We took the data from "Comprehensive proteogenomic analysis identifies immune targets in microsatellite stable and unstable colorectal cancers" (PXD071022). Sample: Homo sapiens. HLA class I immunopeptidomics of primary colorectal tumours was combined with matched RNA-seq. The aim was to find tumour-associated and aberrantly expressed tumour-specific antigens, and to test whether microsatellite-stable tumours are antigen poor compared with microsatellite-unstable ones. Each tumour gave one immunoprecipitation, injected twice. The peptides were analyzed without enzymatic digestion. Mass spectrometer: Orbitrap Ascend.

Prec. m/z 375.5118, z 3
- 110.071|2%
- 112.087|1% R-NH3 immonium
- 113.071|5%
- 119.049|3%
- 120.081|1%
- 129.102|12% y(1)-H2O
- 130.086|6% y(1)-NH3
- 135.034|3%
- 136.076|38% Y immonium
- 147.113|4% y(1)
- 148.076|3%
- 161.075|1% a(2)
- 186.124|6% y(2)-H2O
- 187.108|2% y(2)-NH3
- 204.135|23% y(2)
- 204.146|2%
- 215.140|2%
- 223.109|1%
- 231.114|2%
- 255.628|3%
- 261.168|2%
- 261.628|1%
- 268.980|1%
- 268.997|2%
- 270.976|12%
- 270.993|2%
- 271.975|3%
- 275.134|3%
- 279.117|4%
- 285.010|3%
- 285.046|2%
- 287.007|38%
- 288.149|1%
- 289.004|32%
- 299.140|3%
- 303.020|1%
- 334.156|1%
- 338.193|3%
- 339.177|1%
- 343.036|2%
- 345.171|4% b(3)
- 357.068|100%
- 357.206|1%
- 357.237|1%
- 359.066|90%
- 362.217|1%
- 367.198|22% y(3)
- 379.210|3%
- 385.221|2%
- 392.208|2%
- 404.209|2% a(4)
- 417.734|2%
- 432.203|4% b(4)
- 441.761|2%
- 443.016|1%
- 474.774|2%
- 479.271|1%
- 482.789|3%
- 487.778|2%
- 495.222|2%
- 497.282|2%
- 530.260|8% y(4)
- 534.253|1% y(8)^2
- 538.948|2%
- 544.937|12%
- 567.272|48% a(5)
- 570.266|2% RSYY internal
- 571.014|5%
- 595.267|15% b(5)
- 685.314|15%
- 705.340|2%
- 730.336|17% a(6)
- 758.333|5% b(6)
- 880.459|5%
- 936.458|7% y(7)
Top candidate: GMRSYYYGK
Est. probability: 99%
Also possible: none
Modifications: none
Chemical formula: C51H73N13O14S
Backbone bonds with an ion: 8 of 8
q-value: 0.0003
Residues the ladder does not order: none